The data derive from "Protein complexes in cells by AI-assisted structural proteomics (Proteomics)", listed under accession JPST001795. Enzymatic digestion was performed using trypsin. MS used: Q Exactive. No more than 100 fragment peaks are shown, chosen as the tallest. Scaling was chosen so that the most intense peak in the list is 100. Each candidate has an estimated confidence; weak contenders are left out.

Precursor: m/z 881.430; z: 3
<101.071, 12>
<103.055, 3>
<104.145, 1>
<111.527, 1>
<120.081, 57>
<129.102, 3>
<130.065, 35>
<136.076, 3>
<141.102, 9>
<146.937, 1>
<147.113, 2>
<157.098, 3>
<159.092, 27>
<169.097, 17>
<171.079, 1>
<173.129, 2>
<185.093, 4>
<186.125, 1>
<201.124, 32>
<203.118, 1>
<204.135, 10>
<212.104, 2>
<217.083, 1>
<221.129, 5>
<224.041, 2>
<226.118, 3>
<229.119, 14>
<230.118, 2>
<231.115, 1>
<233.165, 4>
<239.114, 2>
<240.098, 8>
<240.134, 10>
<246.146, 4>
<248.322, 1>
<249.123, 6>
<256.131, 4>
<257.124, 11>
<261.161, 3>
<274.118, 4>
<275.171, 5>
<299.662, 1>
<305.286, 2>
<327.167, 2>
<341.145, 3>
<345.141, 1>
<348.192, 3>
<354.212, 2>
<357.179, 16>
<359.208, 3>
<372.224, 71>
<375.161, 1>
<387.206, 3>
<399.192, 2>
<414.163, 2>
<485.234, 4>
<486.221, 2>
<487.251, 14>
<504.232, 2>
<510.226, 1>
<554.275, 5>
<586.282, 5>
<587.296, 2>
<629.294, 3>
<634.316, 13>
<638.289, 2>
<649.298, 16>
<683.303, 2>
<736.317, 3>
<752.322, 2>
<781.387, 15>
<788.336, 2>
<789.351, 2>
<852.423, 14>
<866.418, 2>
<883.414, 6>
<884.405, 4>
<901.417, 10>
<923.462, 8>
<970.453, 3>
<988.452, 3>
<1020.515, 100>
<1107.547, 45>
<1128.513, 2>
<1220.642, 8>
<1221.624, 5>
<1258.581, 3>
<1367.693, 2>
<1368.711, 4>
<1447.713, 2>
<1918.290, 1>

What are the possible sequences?
- DLQQTDSISWTFLSPAAFFDPAGK | 99%

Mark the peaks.
101.071 imm. Q, 120.081 imm. F, 129.102 y1-H2O, 141.102 int PA-CO, 147.113 y1, 157.098 int SP-CO, 159.092 imm. W, 169.097 int PA, 185.093 int SP, 186.125 y2-H2O, 201.124 a2, 204.135 y2, 217.083 int TD, 221.129 int TF-CO, 226.118 int PAG, 229.119 b2, 233.165 int FL-CO, 240.134 int PAA, 249.123 int TF, 256.131 int SPA, 257.124 int QQ, 261.161 int FL, 274.118 int SW, 275.171 y3, 327.167 int SPAA, 341.145 int DPAG, 345.141 int QTD, 348.192 int FLS, 354.212 y4-H2O, 357.179 b3, 372.224 y4, 387.206 int ISW, 485.234 b4, 487.251 y5, 554.275 y11²⁺, 586.282 b5, 634.316 y6, 649.298 int PAAFFD, 683.303 b6-H2O, 781.387 y7, 788.336 b7, 852.423 y8, 883.414 b8-H2O, 884.405 b8-NH3, 901.417 b8, 923.462 y9, 970.453 b9-H2O, 988.452 b9, 1020.515 y10, 1107.547 y11, 1220.642 y12, 1367.693 y13